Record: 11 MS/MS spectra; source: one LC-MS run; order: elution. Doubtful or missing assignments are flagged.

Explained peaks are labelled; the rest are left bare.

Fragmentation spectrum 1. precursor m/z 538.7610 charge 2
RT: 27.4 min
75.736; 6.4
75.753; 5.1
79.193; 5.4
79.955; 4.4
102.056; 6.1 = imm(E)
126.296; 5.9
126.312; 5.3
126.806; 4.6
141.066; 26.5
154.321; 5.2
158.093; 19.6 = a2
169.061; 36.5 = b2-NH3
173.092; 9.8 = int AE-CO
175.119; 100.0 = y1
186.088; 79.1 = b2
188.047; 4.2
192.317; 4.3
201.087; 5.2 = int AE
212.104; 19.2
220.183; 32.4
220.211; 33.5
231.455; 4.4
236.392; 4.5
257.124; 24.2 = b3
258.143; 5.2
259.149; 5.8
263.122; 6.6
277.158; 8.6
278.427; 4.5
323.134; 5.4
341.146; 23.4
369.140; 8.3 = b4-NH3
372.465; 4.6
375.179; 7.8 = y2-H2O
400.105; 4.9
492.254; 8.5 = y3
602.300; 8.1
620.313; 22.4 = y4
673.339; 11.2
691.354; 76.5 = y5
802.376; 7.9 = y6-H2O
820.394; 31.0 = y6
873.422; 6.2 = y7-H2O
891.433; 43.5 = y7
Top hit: ANAEAQVW[+31.9898]R
Match confidence: 0.90
Runners-up: none
Molecular formula: C45H69N15O16 | Monoisotopic mass: 1075.5047 Da | Neutral mass: 1075.507 Da

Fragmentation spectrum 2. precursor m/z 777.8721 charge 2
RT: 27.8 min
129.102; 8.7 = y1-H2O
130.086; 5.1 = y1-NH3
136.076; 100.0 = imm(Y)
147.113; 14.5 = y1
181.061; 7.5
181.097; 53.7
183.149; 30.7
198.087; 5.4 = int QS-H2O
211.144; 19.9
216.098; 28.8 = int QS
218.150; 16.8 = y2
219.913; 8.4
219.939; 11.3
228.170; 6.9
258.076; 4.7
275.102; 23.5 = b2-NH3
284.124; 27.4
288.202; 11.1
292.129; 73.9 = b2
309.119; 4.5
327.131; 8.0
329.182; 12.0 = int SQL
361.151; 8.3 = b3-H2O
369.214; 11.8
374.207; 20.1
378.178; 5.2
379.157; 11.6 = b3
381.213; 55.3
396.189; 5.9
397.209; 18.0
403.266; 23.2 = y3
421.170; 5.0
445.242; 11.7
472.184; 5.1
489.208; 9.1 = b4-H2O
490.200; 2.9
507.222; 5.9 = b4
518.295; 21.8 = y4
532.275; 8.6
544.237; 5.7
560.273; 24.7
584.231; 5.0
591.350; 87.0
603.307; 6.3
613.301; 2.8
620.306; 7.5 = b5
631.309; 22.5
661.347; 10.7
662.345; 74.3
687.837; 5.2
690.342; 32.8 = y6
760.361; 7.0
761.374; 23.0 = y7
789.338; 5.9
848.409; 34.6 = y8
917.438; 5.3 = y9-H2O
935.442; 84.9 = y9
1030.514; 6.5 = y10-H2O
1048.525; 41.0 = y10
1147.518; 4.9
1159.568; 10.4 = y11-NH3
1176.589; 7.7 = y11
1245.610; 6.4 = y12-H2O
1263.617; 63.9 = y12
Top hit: YQSQLSSAGDDK[+57.0215]AK
Match confidence: 0.75
Runners-up: none
Neutral mass: 1553.730 Da

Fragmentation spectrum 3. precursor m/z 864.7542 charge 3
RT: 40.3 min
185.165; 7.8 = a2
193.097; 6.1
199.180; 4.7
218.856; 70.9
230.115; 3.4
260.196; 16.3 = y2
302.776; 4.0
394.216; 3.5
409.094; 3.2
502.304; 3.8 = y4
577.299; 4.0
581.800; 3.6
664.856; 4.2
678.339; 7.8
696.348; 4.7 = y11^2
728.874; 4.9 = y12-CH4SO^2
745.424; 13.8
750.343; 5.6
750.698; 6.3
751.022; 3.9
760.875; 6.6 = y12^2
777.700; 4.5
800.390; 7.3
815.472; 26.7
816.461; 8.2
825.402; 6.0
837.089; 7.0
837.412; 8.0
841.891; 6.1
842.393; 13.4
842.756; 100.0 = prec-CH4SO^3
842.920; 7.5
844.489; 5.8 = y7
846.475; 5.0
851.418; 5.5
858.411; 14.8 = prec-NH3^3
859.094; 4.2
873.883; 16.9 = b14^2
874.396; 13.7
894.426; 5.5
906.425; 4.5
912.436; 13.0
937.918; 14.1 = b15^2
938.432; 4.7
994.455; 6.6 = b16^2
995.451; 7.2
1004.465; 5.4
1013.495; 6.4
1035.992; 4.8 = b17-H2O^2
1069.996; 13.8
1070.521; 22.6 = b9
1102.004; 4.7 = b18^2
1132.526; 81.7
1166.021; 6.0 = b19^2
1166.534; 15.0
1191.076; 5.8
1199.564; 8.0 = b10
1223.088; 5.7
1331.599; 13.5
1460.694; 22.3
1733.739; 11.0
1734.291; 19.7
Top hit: VLENRSQQDEERM[+15.9949]DQLTNQLK picked at isotope +2
Match confidence: 0.90
Runners-up: none
Molecular formula: C104H176N34O41S | Monoisotopic mass: 2589.2453 Da | Protein's organism: Drosophila melanogaster | Neutral mass: 2591.241 Da (M+2 peak)

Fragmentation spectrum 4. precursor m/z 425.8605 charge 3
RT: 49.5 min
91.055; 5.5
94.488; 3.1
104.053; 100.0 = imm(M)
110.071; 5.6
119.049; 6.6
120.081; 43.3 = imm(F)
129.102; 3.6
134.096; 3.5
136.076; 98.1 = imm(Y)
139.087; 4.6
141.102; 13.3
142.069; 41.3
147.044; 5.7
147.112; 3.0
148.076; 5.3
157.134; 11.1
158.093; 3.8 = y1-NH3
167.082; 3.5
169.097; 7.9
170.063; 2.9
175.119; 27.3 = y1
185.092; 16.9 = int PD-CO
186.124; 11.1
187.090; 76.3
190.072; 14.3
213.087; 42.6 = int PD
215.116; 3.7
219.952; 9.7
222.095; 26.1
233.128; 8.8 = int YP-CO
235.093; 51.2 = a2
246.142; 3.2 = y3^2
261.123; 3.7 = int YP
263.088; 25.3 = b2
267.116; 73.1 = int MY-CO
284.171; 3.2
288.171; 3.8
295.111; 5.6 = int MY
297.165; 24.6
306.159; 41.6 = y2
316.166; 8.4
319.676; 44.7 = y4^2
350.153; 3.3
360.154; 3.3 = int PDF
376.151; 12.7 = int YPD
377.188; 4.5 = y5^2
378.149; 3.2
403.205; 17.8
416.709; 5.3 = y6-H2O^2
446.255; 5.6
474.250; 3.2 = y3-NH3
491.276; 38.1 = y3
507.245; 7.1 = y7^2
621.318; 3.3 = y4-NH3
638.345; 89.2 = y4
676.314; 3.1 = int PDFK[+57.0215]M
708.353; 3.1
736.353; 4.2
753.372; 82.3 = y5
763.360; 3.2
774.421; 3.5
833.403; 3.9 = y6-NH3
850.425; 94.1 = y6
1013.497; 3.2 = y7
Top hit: MMYPDFK[+57.0215]MR
Match confidence: 0.75
Runners-up: none
Neutral mass: 1274.560 Da

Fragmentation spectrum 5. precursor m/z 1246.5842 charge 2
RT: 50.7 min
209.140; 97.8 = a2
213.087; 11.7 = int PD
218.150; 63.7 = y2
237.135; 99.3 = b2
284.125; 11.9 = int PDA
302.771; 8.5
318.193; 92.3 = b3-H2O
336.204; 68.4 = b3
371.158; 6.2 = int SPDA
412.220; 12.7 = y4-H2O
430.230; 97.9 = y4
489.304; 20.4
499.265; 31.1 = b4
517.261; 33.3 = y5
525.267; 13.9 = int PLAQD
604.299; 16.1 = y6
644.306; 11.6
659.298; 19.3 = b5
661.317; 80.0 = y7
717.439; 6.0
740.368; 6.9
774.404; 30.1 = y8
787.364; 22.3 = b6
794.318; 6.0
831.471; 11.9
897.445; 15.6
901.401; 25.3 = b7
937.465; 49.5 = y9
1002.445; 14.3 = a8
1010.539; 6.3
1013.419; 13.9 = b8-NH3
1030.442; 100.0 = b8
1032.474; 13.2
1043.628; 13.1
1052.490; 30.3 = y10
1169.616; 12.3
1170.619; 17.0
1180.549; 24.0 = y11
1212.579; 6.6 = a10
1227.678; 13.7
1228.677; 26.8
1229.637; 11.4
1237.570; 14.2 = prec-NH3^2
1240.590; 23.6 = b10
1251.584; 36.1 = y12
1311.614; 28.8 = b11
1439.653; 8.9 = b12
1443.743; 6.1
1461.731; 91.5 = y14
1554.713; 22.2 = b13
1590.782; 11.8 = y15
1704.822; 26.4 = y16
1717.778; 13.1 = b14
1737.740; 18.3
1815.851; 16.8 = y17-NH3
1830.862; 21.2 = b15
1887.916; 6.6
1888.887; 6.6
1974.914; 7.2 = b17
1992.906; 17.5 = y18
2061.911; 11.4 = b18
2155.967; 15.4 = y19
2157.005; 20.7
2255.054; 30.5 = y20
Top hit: HVVYC[+57.0215]QNEPLAQDYLGSSPDAK picked at isotope +1
Match confidence: 0.99
Runners-up: none
Molecular formula: C108H163N29O37S | Monoisotopic mass: 2490.1485 Da | Protein's organism: Drosophila melanogaster | Neutral mass: 2491.154 Da (M+1 peak)

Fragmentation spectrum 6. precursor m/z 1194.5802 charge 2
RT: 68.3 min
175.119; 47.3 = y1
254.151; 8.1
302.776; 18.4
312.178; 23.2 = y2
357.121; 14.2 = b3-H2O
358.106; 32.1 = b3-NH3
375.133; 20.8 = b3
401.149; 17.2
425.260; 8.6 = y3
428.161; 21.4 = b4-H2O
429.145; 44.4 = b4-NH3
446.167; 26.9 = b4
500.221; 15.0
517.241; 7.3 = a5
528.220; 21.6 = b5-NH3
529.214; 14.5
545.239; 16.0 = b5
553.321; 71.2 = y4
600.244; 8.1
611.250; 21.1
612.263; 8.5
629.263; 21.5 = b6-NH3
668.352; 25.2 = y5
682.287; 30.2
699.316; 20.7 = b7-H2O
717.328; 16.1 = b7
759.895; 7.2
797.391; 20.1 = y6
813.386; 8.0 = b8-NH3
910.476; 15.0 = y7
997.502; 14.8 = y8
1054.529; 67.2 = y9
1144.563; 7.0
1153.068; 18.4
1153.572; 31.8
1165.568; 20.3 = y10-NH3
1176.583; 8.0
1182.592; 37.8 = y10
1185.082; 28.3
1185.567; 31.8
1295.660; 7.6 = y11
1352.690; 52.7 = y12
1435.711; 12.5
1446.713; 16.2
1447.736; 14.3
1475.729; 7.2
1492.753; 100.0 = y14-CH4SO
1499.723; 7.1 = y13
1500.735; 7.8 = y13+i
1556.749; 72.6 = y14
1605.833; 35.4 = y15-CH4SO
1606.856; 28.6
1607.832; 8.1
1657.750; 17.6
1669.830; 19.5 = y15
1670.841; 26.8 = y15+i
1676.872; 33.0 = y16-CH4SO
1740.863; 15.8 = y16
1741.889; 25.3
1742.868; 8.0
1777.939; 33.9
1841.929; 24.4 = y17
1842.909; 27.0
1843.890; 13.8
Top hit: QMDAVTAIGM[+15.9949]GLQGSLEDQLHR picked at isotope +2
Match confidence: 0.99
Runners-up: none
Molecular formula: C98H164N30O35S2 | Monoisotopic mass: 2385.1417 Da | Protein's organism: Drosophila melanogaster | Neutral mass: 2387.146 Da (M+2 peak)

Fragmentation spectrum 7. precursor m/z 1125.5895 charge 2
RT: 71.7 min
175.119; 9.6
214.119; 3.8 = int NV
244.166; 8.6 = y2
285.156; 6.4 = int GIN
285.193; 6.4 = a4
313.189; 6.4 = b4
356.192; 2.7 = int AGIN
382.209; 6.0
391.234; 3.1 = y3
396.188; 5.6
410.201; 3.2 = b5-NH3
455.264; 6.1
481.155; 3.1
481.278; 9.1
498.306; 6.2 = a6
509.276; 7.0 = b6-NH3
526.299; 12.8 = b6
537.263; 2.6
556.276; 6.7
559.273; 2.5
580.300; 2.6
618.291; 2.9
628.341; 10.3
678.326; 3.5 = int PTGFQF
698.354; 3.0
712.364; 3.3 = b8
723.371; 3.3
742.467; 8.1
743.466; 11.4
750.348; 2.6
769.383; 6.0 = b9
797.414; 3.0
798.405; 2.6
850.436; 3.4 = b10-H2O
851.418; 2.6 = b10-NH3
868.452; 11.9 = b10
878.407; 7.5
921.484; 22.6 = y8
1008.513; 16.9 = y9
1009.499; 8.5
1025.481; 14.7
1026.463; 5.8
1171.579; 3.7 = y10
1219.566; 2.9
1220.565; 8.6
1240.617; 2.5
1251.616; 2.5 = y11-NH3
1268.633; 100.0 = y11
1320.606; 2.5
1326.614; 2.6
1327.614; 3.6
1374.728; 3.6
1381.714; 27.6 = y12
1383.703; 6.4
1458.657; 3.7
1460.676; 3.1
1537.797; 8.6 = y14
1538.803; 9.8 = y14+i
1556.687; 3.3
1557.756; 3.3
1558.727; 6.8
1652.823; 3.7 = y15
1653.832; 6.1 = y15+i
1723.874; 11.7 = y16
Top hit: AAGINVADGVIPYSPTGFQFPK picked at isotope +1
Match confidence: 0.99
Runners-up: none
Molecular formula: C105H157N25O30 | Monoisotopic mass: 2248.1528 Da | Neutral mass: 2249.164 Da (M+1 peak)

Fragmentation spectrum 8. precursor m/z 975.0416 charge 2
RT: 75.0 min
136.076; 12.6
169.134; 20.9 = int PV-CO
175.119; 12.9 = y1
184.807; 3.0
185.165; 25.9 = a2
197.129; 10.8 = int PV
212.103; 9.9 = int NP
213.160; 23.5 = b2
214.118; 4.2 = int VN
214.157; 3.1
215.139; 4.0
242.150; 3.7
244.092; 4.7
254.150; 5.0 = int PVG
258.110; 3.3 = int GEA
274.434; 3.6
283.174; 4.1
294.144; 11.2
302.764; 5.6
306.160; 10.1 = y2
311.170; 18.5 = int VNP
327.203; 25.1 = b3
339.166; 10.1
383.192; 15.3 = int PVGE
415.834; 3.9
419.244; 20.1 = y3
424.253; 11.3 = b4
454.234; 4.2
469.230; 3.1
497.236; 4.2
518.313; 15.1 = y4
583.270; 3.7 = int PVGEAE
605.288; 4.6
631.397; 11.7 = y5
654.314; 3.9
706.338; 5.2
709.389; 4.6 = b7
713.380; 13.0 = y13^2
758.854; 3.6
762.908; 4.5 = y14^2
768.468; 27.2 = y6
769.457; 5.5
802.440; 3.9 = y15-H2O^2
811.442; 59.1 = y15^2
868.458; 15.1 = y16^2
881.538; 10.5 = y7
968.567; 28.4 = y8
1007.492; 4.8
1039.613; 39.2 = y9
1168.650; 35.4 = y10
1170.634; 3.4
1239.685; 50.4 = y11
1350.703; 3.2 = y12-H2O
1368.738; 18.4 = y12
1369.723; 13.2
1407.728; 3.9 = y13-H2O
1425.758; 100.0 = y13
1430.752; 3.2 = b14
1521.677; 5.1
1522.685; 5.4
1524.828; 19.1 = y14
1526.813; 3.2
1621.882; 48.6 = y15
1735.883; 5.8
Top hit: LVNPVGEAEASLHLVIMR picked at isotope +1
Match confidence: 0.99
Runners-up: none
Molecular formula: C86H146N24O25S | Monoisotopic mass: 1947.0612 Da | Protein's organism: Drosophila melanogaster | Neutral mass: 1948.069 Da (M+1 peak)

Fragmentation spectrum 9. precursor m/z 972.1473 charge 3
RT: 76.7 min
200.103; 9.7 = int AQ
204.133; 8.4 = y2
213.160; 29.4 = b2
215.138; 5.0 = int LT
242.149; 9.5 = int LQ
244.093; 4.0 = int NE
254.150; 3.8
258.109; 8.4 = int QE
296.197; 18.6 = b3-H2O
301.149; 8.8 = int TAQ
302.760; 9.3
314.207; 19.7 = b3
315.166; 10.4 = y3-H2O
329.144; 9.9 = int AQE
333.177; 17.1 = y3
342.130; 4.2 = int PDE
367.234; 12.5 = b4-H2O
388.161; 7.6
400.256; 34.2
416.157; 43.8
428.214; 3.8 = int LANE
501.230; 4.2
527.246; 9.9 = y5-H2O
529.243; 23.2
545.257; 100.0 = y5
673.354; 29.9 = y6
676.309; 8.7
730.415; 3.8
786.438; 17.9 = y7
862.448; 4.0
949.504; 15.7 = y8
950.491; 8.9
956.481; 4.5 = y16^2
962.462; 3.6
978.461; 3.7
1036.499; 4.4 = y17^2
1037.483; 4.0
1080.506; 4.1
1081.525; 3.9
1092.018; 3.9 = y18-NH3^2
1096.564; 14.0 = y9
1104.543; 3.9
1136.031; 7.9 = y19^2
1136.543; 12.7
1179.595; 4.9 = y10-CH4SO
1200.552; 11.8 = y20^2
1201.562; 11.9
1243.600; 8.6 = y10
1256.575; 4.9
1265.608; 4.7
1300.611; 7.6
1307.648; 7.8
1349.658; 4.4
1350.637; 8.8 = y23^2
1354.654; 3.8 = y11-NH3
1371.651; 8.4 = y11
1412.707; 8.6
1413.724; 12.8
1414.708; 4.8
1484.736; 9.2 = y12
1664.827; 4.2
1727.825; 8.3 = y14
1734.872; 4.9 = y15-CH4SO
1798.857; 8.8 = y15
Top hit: VLTAQEAQC[+57.0215]LANELQM[+15.9949]FYLKPDEGK picked at isotope +2
Match confidence: 0.99
Runners-up: none
Molecular formula: C127H202N32O42S2 | Monoisotopic mass: 2911.4096 Da | Neutral mass: 2913.420 Da (M+2 peak)

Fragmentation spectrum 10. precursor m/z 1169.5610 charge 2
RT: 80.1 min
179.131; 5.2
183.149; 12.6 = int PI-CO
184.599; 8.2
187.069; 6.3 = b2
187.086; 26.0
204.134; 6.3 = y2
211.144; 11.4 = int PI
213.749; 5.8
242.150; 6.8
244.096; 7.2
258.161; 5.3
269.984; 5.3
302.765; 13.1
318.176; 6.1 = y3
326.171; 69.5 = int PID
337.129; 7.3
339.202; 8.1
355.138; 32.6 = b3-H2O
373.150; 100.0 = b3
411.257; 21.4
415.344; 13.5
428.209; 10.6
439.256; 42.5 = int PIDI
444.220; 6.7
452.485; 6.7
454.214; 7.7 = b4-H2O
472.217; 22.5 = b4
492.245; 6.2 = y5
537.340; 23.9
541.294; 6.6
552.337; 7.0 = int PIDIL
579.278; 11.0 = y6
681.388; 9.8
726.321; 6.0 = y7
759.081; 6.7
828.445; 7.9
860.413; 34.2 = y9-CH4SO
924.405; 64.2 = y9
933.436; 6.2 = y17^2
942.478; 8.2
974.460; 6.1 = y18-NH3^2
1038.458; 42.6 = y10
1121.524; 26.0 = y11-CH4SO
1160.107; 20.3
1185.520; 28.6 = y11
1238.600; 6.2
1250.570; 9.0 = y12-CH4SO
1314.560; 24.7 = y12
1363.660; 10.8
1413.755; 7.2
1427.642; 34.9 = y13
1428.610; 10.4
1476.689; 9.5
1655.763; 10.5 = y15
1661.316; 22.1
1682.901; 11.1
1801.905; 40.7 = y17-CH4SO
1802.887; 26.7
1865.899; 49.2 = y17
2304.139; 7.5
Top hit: EGWVPIDILEFNPTM[+15.9949]SSSNGK picked at isotope +1
Match confidence: 0.99
Runners-up: none
Molecular formula: C103H157N25O35S | Monoisotopic mass: 2336.0995 Da | Protein's organism: Drosophila melanogaster | Neutral mass: 2337.107 Da (M+1 peak)

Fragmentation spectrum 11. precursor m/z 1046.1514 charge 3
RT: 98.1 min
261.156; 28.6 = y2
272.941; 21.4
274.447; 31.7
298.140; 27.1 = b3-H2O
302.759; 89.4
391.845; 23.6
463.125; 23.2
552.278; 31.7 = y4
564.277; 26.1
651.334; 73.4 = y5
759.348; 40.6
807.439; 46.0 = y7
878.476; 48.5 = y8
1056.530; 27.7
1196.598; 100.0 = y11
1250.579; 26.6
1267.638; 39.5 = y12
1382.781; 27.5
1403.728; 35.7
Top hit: DSIENDLDMANFFENLAGNFAGVVQYNK picked at isotope +1
Match confidence: 0.75
Runners-up: DSIEN[+0.9840]DLDMANFFENLAGNFAGVVQYNK, probability 0.05
Neutral mass: 3135.432 Da (M+1 peak)

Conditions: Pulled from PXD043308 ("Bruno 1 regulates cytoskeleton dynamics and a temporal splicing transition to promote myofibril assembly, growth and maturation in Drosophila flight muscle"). Source organism: Drosophila melanogaster. Experimental condition: material: flight muscle. Enzyme used for proteolysis: trypsin. Setup: Q Exactive HF, HCD.